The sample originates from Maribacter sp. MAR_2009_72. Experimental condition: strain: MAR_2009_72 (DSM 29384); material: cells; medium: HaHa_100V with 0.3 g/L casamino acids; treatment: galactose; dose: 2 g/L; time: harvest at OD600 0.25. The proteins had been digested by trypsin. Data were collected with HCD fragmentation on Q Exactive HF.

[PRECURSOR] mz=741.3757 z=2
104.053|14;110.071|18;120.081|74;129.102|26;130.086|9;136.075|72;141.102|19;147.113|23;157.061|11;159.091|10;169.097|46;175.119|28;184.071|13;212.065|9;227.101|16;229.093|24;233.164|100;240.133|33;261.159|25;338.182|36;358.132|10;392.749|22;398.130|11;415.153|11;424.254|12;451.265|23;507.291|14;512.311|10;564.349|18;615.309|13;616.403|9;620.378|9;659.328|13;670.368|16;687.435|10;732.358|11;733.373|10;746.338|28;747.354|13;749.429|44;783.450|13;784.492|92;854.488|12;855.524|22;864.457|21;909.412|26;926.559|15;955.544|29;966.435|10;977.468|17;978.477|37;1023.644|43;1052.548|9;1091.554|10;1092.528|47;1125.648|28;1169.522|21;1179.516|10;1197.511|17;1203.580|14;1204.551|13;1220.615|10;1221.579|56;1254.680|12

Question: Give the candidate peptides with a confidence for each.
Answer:
- FIENNDGQLIYR	confident

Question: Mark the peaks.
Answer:
120.081 → imm. F
136.075 → imm. Y
175.119 → y(1)+
233.164 → a(2)+
261.159 → b(2)+
338.182 → y(2)+
358.132 → ENN internal
451.265 → y(3)+
564.349 → y(4)+
659.328 → y(11)-NH3++
749.429 → y(6)+
864.457 → y(7)+
1203.580 → y(10)-H2O+
1204.551 → y(10)-NH3+
1221.579 → y(10)+

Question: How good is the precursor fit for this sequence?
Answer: +3.9 ppm, based on a calculated m/z of 741.3728.

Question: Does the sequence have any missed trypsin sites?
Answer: Missed cleavages: none.